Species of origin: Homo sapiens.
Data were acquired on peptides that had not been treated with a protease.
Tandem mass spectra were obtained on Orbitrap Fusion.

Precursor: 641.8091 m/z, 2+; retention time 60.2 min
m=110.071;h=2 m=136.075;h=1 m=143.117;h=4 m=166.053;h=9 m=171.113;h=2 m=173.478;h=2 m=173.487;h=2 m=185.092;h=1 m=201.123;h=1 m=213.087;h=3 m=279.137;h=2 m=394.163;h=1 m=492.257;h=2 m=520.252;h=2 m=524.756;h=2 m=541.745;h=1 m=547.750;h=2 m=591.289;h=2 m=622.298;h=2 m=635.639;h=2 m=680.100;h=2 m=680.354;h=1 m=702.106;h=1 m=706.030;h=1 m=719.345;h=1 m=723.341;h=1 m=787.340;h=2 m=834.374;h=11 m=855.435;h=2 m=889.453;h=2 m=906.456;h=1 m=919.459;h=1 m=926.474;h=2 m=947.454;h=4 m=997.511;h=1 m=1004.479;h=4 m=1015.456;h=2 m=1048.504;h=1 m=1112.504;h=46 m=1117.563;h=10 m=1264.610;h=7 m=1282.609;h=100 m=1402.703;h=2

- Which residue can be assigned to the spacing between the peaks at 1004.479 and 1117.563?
  The residue mass of leucine or isoleucine (L/I) is 113.084, which matches the gap of 113.084.

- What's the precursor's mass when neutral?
  Subtract 1.00728 from the m/z and multiply the result by 2: 1281.604 Da.

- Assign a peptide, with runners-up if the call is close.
  - GLPDLGHAQDLM[Oxidation] 99%

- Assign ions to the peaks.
  166.053: y1, 279.137: y2, 394.163: y3, 787.340: y7, 1015.456: y9, 1112.504: y10, 171.113: b2, 889.453: b9, 1004.479: b10, 1117.563: b11, 723.341: y7-CH4SO, 1048.504: y10-CH4SO, 547.750: y10-H2O++, 143.117: a2, 1282.609: precursor, 520.252: internal PDLGH, 591.289: internal PDLGHA, 110.071: immonium H